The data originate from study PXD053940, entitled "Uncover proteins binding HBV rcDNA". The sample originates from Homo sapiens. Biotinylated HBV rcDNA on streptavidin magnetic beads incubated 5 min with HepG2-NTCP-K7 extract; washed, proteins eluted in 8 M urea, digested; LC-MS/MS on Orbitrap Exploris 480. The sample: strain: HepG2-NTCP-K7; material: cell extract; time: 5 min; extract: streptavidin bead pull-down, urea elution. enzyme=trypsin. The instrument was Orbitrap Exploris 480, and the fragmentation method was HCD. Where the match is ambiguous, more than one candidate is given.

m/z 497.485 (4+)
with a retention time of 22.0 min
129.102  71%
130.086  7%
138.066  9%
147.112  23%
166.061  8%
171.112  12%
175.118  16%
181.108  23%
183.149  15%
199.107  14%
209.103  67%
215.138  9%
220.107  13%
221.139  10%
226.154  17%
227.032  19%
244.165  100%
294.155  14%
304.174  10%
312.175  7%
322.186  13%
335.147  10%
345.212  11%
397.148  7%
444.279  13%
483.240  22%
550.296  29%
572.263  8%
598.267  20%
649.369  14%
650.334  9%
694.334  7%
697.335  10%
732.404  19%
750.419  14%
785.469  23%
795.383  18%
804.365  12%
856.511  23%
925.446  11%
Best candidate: [Carbamidomethyl]-VHLENMGSHDIVDGNHR (prob. 65%) / VH[Carbamidomethyl]LENMGSHDIVDGNHR (prob. 10%)
The site of the modification is ambiguous.
Peak annotations, assuming the first:
- 129.102: a1
- 175.118: y1
- 294.155: b2
- 312.175: y2
- 397.148: internal GSHD
- 483.240: y4
- 598.267: y5
- 697.335: y6
- 925.446: y8